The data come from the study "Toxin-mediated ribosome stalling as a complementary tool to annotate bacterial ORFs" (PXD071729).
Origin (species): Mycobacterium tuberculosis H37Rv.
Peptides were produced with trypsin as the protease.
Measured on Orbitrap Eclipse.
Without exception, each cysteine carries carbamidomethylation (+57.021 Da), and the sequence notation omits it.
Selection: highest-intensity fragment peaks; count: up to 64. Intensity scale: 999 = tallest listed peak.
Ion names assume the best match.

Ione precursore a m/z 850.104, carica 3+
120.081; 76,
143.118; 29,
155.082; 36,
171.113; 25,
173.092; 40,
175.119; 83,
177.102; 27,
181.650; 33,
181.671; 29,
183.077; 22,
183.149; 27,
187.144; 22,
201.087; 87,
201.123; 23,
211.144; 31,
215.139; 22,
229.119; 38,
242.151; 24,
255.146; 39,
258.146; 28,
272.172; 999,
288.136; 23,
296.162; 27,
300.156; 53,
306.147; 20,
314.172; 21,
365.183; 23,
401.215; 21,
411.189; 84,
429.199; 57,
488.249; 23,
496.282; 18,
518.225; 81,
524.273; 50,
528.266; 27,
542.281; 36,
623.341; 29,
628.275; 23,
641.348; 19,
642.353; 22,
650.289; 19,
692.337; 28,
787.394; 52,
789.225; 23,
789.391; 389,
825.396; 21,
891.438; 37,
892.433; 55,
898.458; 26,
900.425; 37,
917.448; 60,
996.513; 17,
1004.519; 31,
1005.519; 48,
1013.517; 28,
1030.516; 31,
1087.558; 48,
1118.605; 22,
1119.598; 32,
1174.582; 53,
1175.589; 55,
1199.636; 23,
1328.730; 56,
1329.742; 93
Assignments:
| m/z | ion |
|---|---|
| 120.08 | immonium F |
| 143.12 | int LG-CO |
| 155.08 | int PG |
| 171.11 | int LG |
| 173.09 | a(2) |
| 175.12 | y(1) |
| 183.08 | b(2)-H2O |
| 187.14 | int TL-CO |
| 201.09 | b(2) |
| 201.12 | int SL |
| 215.14 | int TL |
| 229.12 | int LD |
| 242.15 | int LQ |
| 255.15 | y(2)-NH3 |
| 258.15 | int SLG |
| 272.17 | y(2) |
| 288.14 | int GFT-H2O |
| 296.16 | b(3)-H2O |
| 300.16 | int ALD |
| 306.15 | int GFT |
| 314.17 | b(3) |
| 411.19 | b(4)-H2O |
| 429.20 | b(4) |
| 488.25 | y(4) |
| 518.23 | int PGFTD |
| 524.27 | b(5)-H2O |
| 542.28 | b(5) |
| 623.34 | b(6)-H2O |
| 641.35 | b(6) |
| 692.34 | y(6) |
| 789.39 | y(7) |
| 825.40 | b(8)-H2O |
| 900.43 | y(8)-NH3 |
| 917.45 | y(8) |
| 1013.52 | b(10) |
| 1087.56 | y(10) |
| 1174.58 | y(11) |
| 1175.59 | y(11) iso1 |
Assignment: EALDLVDSLGFTLSGLQPGFTDPR
Estimated probability: 0.99
Alternatives: nothing close
Molecular formula: C114H178N28O38
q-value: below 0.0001
From protein: Conserved protein (Rv1513, P71792)
Position in protein: 204-227
Protein's organism: Mycobacterium tuberculosis
Neutral mass: 2547.290 Da
Order not fixed by the main ion series: E1-A2, D7-G10, F11-L13, G15-L16, G19-F20, T21-D22